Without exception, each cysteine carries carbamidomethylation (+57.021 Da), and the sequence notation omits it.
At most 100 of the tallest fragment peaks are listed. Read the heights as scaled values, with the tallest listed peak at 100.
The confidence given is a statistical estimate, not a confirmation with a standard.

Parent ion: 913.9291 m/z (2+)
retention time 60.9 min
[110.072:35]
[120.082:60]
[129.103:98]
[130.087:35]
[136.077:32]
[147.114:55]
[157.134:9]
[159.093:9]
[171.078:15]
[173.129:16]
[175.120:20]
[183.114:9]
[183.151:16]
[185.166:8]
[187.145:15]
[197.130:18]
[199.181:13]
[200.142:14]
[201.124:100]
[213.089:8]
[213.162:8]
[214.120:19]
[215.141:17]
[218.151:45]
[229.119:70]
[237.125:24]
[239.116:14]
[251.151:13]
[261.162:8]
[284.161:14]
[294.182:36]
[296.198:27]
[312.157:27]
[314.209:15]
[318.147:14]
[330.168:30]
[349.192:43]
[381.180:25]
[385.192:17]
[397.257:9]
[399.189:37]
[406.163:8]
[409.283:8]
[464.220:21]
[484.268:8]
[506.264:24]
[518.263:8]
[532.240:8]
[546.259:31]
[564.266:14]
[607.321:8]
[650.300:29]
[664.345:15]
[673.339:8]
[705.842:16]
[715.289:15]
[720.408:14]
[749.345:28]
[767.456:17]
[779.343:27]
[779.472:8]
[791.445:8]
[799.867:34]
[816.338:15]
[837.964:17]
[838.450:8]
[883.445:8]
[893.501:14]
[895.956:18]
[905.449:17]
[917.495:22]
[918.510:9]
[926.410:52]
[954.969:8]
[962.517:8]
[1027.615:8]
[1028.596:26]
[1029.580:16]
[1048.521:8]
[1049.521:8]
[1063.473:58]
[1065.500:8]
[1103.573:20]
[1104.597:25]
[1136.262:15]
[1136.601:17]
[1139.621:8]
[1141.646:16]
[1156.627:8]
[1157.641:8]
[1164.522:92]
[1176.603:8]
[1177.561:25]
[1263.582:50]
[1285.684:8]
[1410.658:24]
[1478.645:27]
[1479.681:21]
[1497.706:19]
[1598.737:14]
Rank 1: DLTSFVTHFEWDMAK (confidence 99%)
Mods: none; Molecular formula: C84H119N19O25S; Intensity explained: 58%; Protein match: V-type proton ATPase subunit C 2 (ATP6V1C2, Q8NEY4); Position in protein: 96-110; Organism: Homo sapiens; Precursor neutral mass: 1825.844 Da; Order not shown by the fragments: D1-L2
Matched peaks: 147.114 y1 | 218.151 y2 | 349.192 y3 | 464.220 y4 | 650.300 y5 | 779.343 y6 | 926.410 y7 | 1063.473 y8 | 532.240 y8++ | 1164.522 y9 | 1263.582 y10 | 1410.658 y11 | 749.345 y12++ | 1598.737 y13 | 799.867 y13++ | 229.119 b2 | 330.168 b3 | 564.266 b5 | 1048.521 b9 | 1177.561 b10 | 129.103 y1-H2O | 130.087 y1-NH3 | 200.142 y2-H2O | 1479.681 y12-H2O | 312.157 b3-H2O | 399.189 b4-H2O | 546.259 b5-H2O | 201.124 a2 | 187.145 int. LT-CO | 197.130 int. LT-H2O | 215.141 int. LT | 239.116 int. TH | 110.072 H immonium | 120.082 F immonium | 159.093 W immonium | 1049.521 b9 13C

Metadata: This sample is of Homo sapiens origin. Spectra were acquired by HCD fragmentation.